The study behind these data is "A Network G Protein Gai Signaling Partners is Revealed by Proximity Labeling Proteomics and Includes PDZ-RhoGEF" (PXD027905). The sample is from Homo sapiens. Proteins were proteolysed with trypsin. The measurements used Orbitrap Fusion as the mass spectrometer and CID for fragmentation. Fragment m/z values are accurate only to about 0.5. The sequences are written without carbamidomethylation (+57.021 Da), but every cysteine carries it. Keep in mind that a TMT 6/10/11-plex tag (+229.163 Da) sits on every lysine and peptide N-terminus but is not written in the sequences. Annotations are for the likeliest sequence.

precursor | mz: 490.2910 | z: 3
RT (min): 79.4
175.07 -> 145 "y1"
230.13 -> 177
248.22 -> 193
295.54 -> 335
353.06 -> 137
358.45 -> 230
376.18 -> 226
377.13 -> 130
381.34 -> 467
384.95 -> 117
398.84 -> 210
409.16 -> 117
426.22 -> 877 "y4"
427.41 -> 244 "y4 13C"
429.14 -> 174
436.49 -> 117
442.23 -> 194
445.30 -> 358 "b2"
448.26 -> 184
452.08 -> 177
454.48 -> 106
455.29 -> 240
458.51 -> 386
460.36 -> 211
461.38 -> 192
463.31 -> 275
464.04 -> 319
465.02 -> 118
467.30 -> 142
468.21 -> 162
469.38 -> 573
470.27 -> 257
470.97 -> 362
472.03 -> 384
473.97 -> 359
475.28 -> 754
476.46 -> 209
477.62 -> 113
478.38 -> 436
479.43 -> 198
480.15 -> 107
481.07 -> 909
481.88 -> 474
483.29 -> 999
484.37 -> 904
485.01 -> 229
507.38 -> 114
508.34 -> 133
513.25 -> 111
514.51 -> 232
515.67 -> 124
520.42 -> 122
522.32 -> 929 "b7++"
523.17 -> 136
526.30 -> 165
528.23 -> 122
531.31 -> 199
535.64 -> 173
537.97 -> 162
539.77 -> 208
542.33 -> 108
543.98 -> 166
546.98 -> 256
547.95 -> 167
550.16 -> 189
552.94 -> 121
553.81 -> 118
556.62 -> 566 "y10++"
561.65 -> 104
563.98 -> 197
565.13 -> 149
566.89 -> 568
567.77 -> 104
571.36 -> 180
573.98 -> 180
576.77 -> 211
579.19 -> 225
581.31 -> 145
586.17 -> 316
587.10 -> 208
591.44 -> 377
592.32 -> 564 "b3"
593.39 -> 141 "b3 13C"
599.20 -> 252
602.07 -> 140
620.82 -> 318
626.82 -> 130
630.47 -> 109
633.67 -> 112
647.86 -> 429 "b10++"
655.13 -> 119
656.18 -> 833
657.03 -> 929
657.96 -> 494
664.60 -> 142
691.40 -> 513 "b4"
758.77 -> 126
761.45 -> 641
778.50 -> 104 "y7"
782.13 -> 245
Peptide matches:
  QSFVPVRPGPR | very likely, 95%
Modifications: only the fixed ones; Precursor mass error: -0.1 ppm; Matched intensity: 17%; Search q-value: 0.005; Protein: Protein-glutamine gamma-glutamyltransferase K (TGM1, P22735); Taxon: Homo sapiens